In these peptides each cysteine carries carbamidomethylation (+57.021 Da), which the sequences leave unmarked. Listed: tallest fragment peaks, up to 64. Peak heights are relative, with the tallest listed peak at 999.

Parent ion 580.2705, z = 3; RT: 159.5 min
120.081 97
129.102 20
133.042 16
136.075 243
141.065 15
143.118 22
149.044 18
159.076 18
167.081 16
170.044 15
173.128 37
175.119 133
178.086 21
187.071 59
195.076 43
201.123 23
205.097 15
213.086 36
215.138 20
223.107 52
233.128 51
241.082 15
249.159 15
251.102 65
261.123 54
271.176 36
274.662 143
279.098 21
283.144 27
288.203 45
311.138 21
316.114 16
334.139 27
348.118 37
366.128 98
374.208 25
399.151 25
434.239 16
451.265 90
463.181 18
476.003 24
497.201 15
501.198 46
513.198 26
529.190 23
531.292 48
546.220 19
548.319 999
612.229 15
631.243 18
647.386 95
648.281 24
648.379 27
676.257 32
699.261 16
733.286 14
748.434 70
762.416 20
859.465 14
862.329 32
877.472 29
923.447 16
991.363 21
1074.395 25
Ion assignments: 175.119 y(1) +R; 288.203 y(2) +L; 451.265 y(3) +Y; 548.319 y(4) +P; 274.662 y(4)++; 647.386 y(5) +V; 748.434 y(6) +T; 877.472 y(7) +E; 251.102 b(2) +YS; 366.128 b(3) +D; 529.190 b(4) +Y; 676.257 b(5) +F; 733.286 b(6) +G; 862.329 b(7) +E; 991.363 b(8) +E; 271.176 y(2)-NH3; 434.239 y(3)-NH3; 531.292 y(4)-NH3; 859.465 y(7)-H2O; 348.118 b(3)-H2O; 1074.395 b(9)-H2O; 223.107 a(2); 501.198 a(4); 159.076 int. GE-CO; 173.128 int. TV-CO; 187.071 int. GE; 201.123 int. TV; 205.097 int. FG; 233.128 int. PY-CO; 261.123 int. PY; 279.098 int. DY; 283.144 int. YF-CO; 311.138 int. YF; 316.114 int. GEE; 334.139 int. FGE; 374.208 int. PYL; 463.181 int. FGEE; 497.201 int. YFGE; 513.198 int. SDYF; 120.081 imm(F); 136.075 imm(Y)
What it could be:
1. YSDYFGEETVPYLR (prob. 99%)
Mods: none
Precursor error: +0.6 ppm
Matched intensity: 86%
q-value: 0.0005
Termini: one end was not made by the enzyme

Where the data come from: The proteins were cleaved with trypsin. Data were collected with HCD fragmentation on Q Exactive.